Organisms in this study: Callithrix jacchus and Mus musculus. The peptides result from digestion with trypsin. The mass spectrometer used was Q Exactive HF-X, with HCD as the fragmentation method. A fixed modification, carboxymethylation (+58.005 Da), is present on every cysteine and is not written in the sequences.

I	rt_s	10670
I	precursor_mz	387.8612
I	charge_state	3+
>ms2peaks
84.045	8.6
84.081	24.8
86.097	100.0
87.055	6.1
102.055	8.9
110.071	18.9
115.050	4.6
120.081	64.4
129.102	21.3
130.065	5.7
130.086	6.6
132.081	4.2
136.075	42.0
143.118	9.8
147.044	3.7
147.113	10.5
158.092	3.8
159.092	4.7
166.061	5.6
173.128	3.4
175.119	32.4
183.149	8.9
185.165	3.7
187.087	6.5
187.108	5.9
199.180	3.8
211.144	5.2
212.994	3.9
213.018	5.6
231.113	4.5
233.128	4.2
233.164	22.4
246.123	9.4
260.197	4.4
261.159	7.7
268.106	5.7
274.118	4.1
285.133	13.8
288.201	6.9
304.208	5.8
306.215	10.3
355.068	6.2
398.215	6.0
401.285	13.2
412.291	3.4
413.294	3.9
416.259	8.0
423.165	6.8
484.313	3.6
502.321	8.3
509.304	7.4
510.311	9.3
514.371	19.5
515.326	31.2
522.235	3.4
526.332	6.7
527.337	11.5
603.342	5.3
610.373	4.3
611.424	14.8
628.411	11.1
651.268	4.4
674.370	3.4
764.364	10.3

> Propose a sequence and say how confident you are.
- IFHLEVCSR 99%

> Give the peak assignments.
175.119 y1; 423.165 y3; 522.235 y4; 651.268 y5; 764.364 y6; 261.159 b2; 398.215 b3; 158.092 y1-NH3; 233.164 a2; 84.045 imm E-H2O; 86.097 imm L/I; 102.055 imm E; 110.071 imm H; 120.081 imm F

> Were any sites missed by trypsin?
Missed sites: 0.

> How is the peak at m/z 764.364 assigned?
Assignment for m/z 764.364: y6, i.e. the last 6 residues (LEVCSR), charge 1+.